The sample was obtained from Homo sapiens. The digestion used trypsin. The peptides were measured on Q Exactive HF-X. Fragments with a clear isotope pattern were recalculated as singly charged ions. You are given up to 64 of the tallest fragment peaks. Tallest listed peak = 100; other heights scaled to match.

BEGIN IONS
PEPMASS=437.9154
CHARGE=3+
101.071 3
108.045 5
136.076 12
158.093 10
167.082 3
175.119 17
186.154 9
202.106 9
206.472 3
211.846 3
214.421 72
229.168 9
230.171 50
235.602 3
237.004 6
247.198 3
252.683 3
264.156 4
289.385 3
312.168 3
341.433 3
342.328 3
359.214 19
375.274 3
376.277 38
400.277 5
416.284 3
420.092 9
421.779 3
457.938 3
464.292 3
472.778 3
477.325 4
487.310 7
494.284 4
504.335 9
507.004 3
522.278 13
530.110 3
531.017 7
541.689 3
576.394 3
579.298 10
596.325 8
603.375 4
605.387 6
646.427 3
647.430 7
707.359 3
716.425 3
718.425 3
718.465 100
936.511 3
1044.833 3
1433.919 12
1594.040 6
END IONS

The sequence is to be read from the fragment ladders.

The precursor is at m/z 437.9154, its charge is 3+, and its neutral mass is 1310.724 Da.

y ions: C-terminus first, starting mass water plus a proton (19.018):
y1 376.277: +357.259 = K(+229.16)
y2 504.335: +128.058 = Q
y3 605.387: +101.052 = T
Taking the last y ion from MH+ leaves 706.34 = residues not identified by this step

The b series goes from the N-terminus, and its starting value is a proton (1.007):
b1 359.214: +358.207 = E with the terminal +229.16
b2 522.278: +163.064 = Y
b3 579.298: +57.020 = G
b4 707.359: +128.061 = Q
Remainder from the last b ion to MH+ minus water: 586.36 = residues not identified by this step

The peptide assignment is [TMT6plex]-EYGQTQK[TMT6plex], for which the calculated mass is 1310.724 Da.

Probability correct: 0.99
Ions assigned: {"376.277": "y1", "504.335": "y2", "605.387": "y3", "359.214": "b1", "522.278": "b2", "579.298": "b3", "707.359": "b4", "487.310": "y2-NH3", "494.284": "a2", "101.071": "imm Q", "136.076": "imm Y", "230.171": "tag ion"}